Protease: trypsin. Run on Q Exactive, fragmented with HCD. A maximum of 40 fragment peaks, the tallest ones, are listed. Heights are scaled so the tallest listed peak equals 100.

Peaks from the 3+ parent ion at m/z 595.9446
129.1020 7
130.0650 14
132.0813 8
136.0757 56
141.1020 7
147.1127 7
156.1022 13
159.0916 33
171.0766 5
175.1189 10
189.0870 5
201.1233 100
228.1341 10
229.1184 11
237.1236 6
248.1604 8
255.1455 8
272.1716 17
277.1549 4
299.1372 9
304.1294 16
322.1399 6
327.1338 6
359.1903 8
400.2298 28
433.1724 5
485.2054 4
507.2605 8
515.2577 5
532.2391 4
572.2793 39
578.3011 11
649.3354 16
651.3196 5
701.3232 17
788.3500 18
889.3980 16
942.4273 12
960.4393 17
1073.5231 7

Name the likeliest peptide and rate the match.
DIGTYYLATSEGDQPR
Estimated probability: 0.90
Other contenders: -

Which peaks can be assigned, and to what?
immonium Y (136.08) | int. TS-H2O (171.08) | y(1) (175.12) | int. TS (189.09) | a(2) (201.12) | b(2) (229.12) | y(2)-NH3 (255.15) | y(2) (272.17) | int. YL (277.15) | int. YY-CO (299.14) | int. GTY-H2O (304.13) | int. GTY (322.14) | int. YY (327.13) | y(3) (400.23) | int. GTYY (485.21) | y(4) (515.26) | b(5)-H2O (532.24) | y(5) (572.28) | y(6) (701.32) | y(7) (788.35) | y(8) (889.40) | y(9)-H2O (942.43) | y(9) (960.44) | y(10) (1073.52)

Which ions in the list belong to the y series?
y1, y2, y3, y4, y5, y6, y7, y8, y9 and y10.